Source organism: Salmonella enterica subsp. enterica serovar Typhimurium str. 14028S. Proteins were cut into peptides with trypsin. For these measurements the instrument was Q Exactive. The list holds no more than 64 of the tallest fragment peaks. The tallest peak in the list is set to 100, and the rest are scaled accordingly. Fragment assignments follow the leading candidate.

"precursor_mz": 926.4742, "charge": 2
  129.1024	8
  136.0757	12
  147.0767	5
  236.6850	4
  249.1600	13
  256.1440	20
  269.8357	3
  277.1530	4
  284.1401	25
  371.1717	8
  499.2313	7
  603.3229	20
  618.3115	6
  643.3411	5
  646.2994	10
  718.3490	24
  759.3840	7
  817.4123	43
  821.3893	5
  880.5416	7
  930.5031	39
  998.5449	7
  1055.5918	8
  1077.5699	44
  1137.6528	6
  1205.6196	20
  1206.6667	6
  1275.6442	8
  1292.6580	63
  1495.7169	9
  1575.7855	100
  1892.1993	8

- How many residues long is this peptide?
  Residues: 16.

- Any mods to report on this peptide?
  No, there is none to report.

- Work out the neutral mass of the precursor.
  Using (m/z − 1.00728) × 2, the mass is 1850.934 Da.

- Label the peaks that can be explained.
  y6+	603.32
y7+ +D	718.35
y8+ +V	817.41
y9+ +I	930.50
y10+ +F	1077.57
y11+ +Q	1205.62
y12+ +S	1292.66
y14+ +PW	1575.79
b2+ +LY	277.15
y12-NH3+	1275.64
a2+	249.16
int PW-CO	256.14
int PW	284.14
int PWS	371.17
int PWSQ	499.23
int PWSQF	646.30
int PWSQFI	759.38
imm Y	136.08

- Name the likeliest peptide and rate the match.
  * LYPWSQFIVDSNGVAR	0.99

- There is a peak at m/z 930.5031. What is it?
  It is y9+ at m/z 930.5031: the last 9 residues (IVDSNGVAR), charge 1+.

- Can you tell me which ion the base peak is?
  m/z 1575.7855 is labelled y14+, which refers to the last 14 residues (PWSQFIVDSNGVAR), charge 1+.